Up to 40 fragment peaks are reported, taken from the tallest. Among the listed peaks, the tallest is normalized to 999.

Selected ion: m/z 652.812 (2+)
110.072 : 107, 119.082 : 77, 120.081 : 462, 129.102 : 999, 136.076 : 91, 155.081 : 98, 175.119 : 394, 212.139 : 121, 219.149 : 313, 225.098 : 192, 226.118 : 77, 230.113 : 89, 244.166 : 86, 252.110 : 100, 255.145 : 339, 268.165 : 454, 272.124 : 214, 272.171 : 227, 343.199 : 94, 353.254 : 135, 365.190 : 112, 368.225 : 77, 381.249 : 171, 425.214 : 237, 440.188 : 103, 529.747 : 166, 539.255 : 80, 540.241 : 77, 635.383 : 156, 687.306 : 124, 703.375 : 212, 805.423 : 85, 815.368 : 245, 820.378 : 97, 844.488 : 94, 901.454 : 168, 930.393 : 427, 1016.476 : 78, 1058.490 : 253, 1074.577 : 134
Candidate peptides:
#1 FVKDQFDSYR - 90%
Theoretical neutral mass: 1303.6197 Da
Matched intensity: 37%
Cleavages seen: 7 of 9
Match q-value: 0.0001
Protein match: RAB GTPase Ypt5 (NCU00895, Q7SFD7)
Order taken from the database: F1-V2, S8-Y9
Marked peaks:
110.072 : 107 "unknown", 119.082 : 77 "unknown", 120.081 : 462 "imm. F", 129.102 : 999 "unknown", 136.076 : 91 "imm. Y", 155.081 : 98 "unknown", 175.119 : 394 "y1", 212.139 : 121 "unknown", 219.149 : 313 "a2", 225.098 : 192 "unknown", 226.118 : 77 "unknown", 230.113 : 89 "unknown", 244.166 : 86 "unknown", 252.110 : 100 "unknown", 255.145 : 339 "unknown", 268.165 : 454 "unknown", 272.124 : 214 "unknown", 272.171 : 227 "unknown", 343.199 : 94 "internal-VKD", 353.254 : 135 "unknown", 365.190 : 112 "unknown", 368.225 : 77 "unknown", 381.249 : 171 "unknown", 425.214 : 237 "y3", 440.188 : 103 "unknown", 529.747 : 166 "y8^2+", 539.255 : 80 "unknown", 540.241 : 77 "y4", 635.383 : 156 "unknown", 687.306 : 124 "y5", 703.375 : 212 "unknown", 805.423 : 85 "unknown", 815.368 : 245 "y6", 820.378 : 97 "unknown", 844.488 : 94 "unknown", 901.454 : 168 "unknown", 930.393 : 427 "y7", 1016.476 : 78 "unknown", 1058.490 : 253 "y8", 1074.577 : 134 "unknown"

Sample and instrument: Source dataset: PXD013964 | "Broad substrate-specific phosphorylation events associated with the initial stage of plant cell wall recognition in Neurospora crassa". Source species: Neurospora crassa. Conditions of this sample: strain: FGSC 2489; genotype: wild type; medium: Vogel's salts, pre-grown on 2% sucrose; treatment: glucomannodextrins; dose: 2 mM; time: 2 minute. Proteins were cut into peptides with trypsin. The peptides were measured on Q Exactive.